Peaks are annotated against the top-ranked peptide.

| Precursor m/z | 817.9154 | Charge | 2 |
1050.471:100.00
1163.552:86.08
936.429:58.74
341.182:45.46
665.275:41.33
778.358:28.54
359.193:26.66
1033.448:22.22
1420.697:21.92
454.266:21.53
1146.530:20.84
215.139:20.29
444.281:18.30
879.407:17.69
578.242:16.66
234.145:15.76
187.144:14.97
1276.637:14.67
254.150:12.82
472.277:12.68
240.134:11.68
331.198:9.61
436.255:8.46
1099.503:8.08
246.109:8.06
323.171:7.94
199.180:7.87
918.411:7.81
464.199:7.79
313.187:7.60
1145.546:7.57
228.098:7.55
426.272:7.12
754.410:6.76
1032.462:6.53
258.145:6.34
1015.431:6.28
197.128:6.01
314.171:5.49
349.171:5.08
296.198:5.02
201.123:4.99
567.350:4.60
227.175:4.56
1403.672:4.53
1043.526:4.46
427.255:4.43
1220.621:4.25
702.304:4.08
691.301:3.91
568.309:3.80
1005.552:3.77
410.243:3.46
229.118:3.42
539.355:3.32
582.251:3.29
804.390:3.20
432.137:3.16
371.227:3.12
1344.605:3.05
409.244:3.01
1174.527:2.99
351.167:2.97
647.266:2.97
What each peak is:
* 234.145 = y2 +SK
* 349.171 = y3 +D
* 464.199 = y4 +D
* 578.242 = y5 +N
* 665.275 = y6 +S
* 778.358 = y7 +L
* 879.407 = y8 +T
* 936.429 = y9 +G
* 1050.471 = y10 +N
* 1163.552 = y11 +I
* 1276.637 = y12 +I
* 1420.697 = y14 +GS
* 215.139 = b2 +LT
* 359.193 = b4 +GS
* 472.277 = b5 +I
* 647.266 = y6-H2O
* 918.411 = y9-H2O
* 1032.462 = y10-H2O
* 1033.448 = y10-NH3
* 1145.546 = y11-H2O
* 1146.530 = y11-NH3
* 1403.672 = y14-NH3
* 197.128 = b2-H2O
* 254.150 = b3-H2O
* 341.182 = b4-H2O
* 454.266 = b5-H2O
* 567.350 = b6-H2O
* 187.144 = a2
* 331.198 = a4
* 444.281 = a5
* 199.180 = internal II-CO
* 201.123 = internal SI
* 227.175 = internal II
* 228.098 = internal TGS-H2O
* 240.134 = internal GSI-H2O
* 246.109 = internal TGS
* 258.145 = internal GSI
* 371.227 = internal GSII
* 432.137 = internal SNDD
Peptide call: LTGSIINGTLSNDDSK (99%)
Modified residues: none; Chemical formula: C67H115N19O28; Calculated mass: 1633.8159 Da; Precursor mass error: +0.2 ppm; Matched intensity: 86%; Neutral mass: 1633.816 Da

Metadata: Organism of origin: Saccharomyces cerevisiae. Sample details: material: affinity pull-down eluate. Protease used: trypsin. Data were collected on Orbitrap Fusion Lumos. Fragments with a clear isotope pattern were recalculated as singly charged ions.